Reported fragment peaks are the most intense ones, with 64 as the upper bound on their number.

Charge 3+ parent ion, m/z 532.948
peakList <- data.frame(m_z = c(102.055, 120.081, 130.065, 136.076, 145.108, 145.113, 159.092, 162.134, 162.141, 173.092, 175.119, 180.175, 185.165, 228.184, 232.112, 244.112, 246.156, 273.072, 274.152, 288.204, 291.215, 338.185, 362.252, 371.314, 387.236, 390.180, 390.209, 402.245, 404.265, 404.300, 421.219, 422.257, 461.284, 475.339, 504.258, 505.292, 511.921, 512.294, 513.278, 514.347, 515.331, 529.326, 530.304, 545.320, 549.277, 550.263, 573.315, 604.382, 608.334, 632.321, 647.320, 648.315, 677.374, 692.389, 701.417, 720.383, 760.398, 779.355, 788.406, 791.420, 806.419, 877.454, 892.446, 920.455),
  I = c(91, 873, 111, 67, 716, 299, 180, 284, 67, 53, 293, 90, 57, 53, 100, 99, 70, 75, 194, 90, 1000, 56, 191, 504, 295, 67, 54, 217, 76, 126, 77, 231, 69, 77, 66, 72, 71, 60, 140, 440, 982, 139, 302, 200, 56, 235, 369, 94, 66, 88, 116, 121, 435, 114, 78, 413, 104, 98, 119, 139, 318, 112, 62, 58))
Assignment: (+144.10)-ELWFAEFQNLR
ID confidence: 99%
Modifications: an iTRAQ 4-plex tag on the N-terminus; Molecular formula: C73[13C]3H109N18[15N]O19; Monoisotopic mass: 1595.8218 Da; Matched intensity: 47%; Backbone bonds with an ion: 10 of 10; Protein: Dynein axonemal heavy chain 3 (Dnah3, Q8BW94); Residues: 328-338; Observed mass: 1595.822 Da
Peaks accounted for: 175.12 [y1], 288.20 [y2], 402.25 [y3], 530.30 [y4], 677.37 [y5], 806.42 [y6], 877.45 [y7], 274.15 [b1], 387.24 [b2], 573.32 [b3], 720.38 [b4], 791.42 [b5], 920.46 [b6], 512.29 [y4-H2O], 513.28 [y4-NH3], 788.41 [y6-H2O], 246.16 [a1], 545.32 [a3], 692.39 [a4], 390.18 [internal-FQN], 102.06 [E immonium], 120.08 [F immonium], 159.09 [W immonium], 145.11 [whole tag]

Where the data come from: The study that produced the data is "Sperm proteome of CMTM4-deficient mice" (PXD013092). Material from Mus musculus was analysed. Conditions of this sample: material: sperm; itraq mix: Cmtm4 knockout and wild type. Enzyme: trypsin. The data come from Q Exactive.